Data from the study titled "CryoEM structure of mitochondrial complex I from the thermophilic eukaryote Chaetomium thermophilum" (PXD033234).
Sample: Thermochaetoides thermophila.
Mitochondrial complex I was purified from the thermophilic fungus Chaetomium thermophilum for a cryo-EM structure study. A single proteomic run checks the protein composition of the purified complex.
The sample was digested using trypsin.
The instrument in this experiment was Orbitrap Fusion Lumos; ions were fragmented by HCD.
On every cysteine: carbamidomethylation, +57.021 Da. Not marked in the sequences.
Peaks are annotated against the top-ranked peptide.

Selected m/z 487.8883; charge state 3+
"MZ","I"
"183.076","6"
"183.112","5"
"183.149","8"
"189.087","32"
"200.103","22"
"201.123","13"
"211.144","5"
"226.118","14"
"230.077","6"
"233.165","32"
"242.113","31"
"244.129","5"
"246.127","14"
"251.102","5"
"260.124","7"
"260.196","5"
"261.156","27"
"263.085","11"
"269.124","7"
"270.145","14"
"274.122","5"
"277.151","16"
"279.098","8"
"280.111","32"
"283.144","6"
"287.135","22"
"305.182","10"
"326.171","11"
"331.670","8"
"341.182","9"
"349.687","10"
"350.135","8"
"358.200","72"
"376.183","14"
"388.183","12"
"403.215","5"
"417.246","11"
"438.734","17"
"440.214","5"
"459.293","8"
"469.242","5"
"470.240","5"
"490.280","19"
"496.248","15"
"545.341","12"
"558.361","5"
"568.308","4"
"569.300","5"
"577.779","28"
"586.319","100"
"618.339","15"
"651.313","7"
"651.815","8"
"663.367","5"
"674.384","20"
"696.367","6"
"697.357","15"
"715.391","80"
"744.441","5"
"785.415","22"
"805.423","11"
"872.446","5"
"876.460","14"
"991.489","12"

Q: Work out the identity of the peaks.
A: 417.25: y3, 545.34: y4, 674.38: y5, 805.42: y6, 403.22: y6 2+, 876.46: y7, 438.73: y7 2+, 991.49: y8, 496.25: y8 2+, 577.78: y9 2+, 651.31: y10 2+, 287.14: y2-NH3, 280.11: a2, 350.14: internal-YDA, 651.82: y10 2+ isotope

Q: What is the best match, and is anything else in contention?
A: CFYDAMEKLER
How sure: near certain

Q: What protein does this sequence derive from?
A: Putative 40S ribosomal protein (CTHT_0018890, G0S2Y0, Chaetomium thermophilum), residues 199 to 209.

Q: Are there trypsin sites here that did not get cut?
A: Yes, 1; the enzyme did not cut after K8.

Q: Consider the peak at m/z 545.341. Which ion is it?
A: That peak, m/z 545.341, is y4: the last 4 residues (KLER), charge 1+.

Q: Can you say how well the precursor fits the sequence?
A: The calculated m/z is 487.8882, so the error is +0.2 ppm.